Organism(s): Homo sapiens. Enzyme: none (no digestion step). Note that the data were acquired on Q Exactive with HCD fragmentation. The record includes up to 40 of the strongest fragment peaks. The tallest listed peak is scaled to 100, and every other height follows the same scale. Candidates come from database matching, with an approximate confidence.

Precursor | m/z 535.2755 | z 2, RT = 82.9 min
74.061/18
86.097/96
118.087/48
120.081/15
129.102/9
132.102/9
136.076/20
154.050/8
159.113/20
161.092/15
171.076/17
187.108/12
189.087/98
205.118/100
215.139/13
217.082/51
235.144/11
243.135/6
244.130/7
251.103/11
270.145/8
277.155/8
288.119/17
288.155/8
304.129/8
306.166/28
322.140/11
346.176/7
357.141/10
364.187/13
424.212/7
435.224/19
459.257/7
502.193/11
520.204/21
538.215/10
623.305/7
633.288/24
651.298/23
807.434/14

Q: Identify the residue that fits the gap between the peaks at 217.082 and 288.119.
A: Here the gap is 71.037, a match for alanine (A) with its residue mass of 71.037.

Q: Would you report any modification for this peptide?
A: The answer is no.

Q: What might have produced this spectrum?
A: {"SEASYLITSV": 0.99}

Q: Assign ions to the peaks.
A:
- immonium T, 74.061
- immonium L/I, 86.097
- y1, 118.087
- immonium Y, 136.076
- y2-H2O, 187.108
- a2, 189.087
- y2, 205.118
- internal IT, 215.139
- b2, 217.082
- internal SY, 251.103
- internal YL, 277.155
- b3, 288.119
- y3-H2O, 288.155
- internal ASY-H2O, 304.129
- y3, 306.166
- internal ASY, 322.140
- internal SYL-H2O, 346.176
- b4-H2O, 357.141
- internal SYL, 364.187
- internal ASYL, 435.224
- b5-H2O, 520.204
- b5, 538.215
- a6, 623.305
- b6-H2O, 633.288
- b6, 651.298

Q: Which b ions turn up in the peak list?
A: b2, b3, b5 and b6.

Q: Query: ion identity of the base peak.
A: Assignment for m/z 205.118: y2, i.e. the last 2 residues (SV), charge 1+.

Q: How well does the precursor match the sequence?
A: The computed m/z is 535.2742; the error is therefore +2.4 ppm.

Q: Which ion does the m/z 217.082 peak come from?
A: The peak at m/z 217.082 belongs to b2, i.e. the first 2 residues (SE), charge 1+.